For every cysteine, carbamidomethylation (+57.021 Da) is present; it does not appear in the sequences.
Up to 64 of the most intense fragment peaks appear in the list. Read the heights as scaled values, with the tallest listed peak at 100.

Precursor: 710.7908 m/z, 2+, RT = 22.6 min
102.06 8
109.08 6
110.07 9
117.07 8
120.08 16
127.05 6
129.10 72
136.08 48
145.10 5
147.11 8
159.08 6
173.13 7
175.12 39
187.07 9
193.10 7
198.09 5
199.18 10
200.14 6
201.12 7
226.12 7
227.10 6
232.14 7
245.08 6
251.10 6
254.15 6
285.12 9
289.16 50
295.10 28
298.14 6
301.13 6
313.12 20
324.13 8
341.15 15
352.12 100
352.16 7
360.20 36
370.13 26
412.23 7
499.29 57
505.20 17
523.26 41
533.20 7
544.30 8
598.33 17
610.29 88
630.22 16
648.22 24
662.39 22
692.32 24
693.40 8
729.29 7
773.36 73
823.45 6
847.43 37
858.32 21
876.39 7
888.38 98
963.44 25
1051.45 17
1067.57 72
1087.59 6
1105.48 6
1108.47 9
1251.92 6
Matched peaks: 175.12 is y1 +R; 232.14 is y2 +G; 289.16 is y3 +G; 360.20 is y4 +A; 523.26 is y5 +Y; 610.29 is y6 +S; 773.36 is y7 +Y; 888.38 is y8 +D; 1051.45 is y9 +Y; 1108.47 is y10 +G; 313.12 is b4; 370.13 is b5 +G; 533.20 is b6 +Y; 648.22 is b7 +D; 295.10 is b4-H2O; 352.12 is b5-H2O; 630.22 is b7-H2O; 198.09 is a3; 285.12 is a4; 505.20 is a6; 251.10 is int YS; 136.08 is immonium Y
Best match: (pyro)-QGGSGYDYSYAGGR
Reliability: almost certain
Modifications: cyclisation to pyroglutamate on the N-terminus
Molecular formula: C61H81N17O23
Explained intensity: 56%

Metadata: This one is from Homo sapiens. Experimental condition: run type: fraction series; strain: Hep3B; material: cells; health: hepatocellular carcinoma; method: Q Exactive, data-dependent LC-MS/MS; fraction: fraction 18. Spectra were acquired by HCD fragmentation.